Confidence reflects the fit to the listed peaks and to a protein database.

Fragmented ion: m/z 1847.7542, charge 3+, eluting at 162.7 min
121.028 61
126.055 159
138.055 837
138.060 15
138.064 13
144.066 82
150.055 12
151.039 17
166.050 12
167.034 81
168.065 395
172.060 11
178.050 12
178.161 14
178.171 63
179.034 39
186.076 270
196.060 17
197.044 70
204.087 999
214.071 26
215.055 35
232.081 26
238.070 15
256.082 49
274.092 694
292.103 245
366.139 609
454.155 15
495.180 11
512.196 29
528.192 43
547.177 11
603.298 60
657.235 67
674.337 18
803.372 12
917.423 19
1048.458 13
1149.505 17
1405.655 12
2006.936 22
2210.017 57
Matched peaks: oxonium HexNAc = 204.087, oxonium HexNAc fragment = 138.055, oxonium NeuAc-H2O = 274.092, oxonium HexHexNAc = 366.139, oxonium HexNAc-2H2O = 168.065, oxonium HexNAc-H2O = 186.076, oxonium NeuAc = 292.103, oxonium HexNAc fragment = 144.066, oxonium HexHexNAcNeuAc = 657.235, y5 = 603.298, Y1 = 2210.017, oxonium Hex2HexNAc = 528.192, oxonium HexHexNAcFuc = 512.196, Y0 = 2006.936, y8 = 917.423, y6 = 674.337, y10 = 1149.505, y9 = 1048.458, y7 = 803.372
Interpretation: AVISMLNETMNEAPEETK, glycosylated (about 3534 Da of glycan, composition uncertain) (confidence 0.90)

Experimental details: Experimental condition: organism: Mus musculus; material: brain; treatment: untreated; extract: C18 desalting, MAX then HILIC glycopeptide enrichment. Enzyme: trypsin. Instrument = Orbitrap Fusion Lumos; fragmentation = HCD.